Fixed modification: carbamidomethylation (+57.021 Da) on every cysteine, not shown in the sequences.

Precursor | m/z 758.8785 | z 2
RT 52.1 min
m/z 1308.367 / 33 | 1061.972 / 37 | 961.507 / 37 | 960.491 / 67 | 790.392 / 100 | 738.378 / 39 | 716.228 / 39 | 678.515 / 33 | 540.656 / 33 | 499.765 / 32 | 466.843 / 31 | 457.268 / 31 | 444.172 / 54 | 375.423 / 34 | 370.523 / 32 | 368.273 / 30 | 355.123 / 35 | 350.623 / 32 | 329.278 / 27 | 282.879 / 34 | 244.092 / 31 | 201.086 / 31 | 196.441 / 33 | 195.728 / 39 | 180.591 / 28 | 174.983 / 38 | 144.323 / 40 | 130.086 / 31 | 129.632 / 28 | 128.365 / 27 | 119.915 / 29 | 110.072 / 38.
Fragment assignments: 790.392: y8 | 960.491: y10 +AV | 201.086: b2 +AE | 444.172: b4 +QD | 130.086: y1-17
Sequence: AEQDLAVGSDVEGVK, probability 90%
Calculated mass: 1515.7417 Da; Intensity explained: 24%; Backbone bonds with an ion: 4 of 14; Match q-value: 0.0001; Source protein: Syntaxin binding protein 3 (STXBP3, A0A671TQL4); Taxon: Sparus aurata; Residues the ladder does not order: A1-E2, Q3-D4, A6-V7, G8-K15

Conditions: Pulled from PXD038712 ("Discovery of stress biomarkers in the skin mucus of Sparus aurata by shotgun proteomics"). organism=Sparus aurata. The sample: material: skin mucus; treatment: hypoxia. The enzyme used for digestion was trypsin. Analysis was carried out on Q Exactive.